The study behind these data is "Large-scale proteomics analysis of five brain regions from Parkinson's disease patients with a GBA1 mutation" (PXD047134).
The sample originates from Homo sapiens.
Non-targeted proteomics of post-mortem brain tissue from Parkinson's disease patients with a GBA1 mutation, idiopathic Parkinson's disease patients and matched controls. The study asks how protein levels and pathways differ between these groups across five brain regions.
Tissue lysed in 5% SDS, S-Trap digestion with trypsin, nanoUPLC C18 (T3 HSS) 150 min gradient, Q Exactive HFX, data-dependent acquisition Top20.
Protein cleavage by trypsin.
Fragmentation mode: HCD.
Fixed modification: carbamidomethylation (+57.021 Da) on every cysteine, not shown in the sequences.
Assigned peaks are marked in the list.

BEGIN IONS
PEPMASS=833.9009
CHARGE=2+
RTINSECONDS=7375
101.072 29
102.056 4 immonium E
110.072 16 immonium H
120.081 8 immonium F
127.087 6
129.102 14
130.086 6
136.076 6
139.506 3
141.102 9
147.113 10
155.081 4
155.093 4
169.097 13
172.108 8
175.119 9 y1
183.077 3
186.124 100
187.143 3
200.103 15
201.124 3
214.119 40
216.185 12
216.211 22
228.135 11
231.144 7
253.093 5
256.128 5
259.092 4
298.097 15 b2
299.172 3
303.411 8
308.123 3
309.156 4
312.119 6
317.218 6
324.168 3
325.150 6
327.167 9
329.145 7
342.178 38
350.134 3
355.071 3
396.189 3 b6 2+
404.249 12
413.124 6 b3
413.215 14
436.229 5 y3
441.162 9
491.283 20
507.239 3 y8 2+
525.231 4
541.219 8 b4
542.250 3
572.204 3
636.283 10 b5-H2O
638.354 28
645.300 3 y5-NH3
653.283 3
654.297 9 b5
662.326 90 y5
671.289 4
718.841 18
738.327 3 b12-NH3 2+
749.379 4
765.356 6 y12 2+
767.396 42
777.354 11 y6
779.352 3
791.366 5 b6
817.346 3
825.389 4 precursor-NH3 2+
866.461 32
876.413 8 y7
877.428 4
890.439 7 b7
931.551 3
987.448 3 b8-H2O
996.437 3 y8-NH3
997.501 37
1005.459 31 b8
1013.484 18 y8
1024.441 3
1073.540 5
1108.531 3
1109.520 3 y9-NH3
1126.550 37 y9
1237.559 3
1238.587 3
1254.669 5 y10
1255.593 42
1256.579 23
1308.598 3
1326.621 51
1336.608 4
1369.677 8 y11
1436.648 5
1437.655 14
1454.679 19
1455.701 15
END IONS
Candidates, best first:
* HCDKLHVDPENFR, probability 0.90
Molecular formula: C71H107N23O22S; Calculated mass: 1665.7682 Da; Precursor mass error: +11.4 ppm; Matched intensity: 28%; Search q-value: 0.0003; Observed mass: 1665.787 Da; Termini: one end was not made by the enzyme